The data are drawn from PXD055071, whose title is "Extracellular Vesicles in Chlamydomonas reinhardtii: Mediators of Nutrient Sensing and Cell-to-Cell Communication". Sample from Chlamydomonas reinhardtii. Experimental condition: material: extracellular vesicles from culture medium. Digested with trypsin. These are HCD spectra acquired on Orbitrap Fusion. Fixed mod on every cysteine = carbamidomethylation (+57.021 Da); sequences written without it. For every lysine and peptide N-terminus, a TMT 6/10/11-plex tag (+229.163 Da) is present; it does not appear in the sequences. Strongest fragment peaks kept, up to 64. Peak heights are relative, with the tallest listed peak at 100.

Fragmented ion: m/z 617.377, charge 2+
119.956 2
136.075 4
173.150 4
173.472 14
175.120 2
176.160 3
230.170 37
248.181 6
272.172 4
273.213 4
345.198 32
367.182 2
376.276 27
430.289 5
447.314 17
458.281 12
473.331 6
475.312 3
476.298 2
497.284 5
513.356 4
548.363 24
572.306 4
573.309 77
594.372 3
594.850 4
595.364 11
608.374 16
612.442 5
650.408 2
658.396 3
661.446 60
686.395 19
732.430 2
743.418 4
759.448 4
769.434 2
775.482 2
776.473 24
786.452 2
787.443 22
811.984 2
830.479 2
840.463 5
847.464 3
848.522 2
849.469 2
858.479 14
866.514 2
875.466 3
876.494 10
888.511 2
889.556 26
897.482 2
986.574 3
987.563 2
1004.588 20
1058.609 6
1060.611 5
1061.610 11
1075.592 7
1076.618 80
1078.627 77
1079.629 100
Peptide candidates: {"DLDLTAK": "99%"}
Modifications: only the fixed ones; Molecular formula: C49[13C]8H98N10[15N]2O17; Monoisotopic mass: 1232.7382 Da; Intensity explained: 49%; Precursor neutral mass: 1232.739 Da; Order not shown by the fragments: none
Explained peaks: y1 +K (376.28), y2 +A (447.31), y3 +T (548.36), y4 +L (661.45), y5 +D (776.47), y6 +L (889.56), b1 +D (345.20), b2 +L (458.28), b3 +D (573.31), b4 +L (686.40), b5 +T (787.44), b6 +A (858.48), y5-17 (759.45), b5-18 (769.43), b6-18 (840.46), a2 (430.29), a4 (658.40), a6 (830.48), precursor-18(2+) (608.37), tag ion (230.17)